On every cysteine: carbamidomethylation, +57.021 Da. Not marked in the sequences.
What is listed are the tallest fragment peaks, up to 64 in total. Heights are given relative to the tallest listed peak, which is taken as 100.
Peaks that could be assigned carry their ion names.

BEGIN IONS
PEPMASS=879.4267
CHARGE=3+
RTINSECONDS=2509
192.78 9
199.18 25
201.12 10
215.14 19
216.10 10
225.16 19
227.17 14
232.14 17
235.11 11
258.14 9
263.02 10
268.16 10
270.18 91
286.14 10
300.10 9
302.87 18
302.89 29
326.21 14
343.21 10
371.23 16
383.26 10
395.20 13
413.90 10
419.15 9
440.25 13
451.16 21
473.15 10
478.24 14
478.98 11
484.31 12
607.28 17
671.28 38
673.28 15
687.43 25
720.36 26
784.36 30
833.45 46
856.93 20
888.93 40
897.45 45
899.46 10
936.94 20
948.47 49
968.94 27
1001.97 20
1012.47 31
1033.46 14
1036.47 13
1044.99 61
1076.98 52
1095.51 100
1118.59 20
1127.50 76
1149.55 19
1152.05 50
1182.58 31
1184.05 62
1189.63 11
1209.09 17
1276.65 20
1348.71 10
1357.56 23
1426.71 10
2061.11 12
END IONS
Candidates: no confident match

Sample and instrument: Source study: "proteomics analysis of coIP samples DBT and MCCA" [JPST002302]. Sample: Mus musculus. The sample: genotype: wild type; treatment: anti-MCCA antibody pull-down. Digestion: trypsin. Which instrument and fragmentation? Q Exactive and HCD.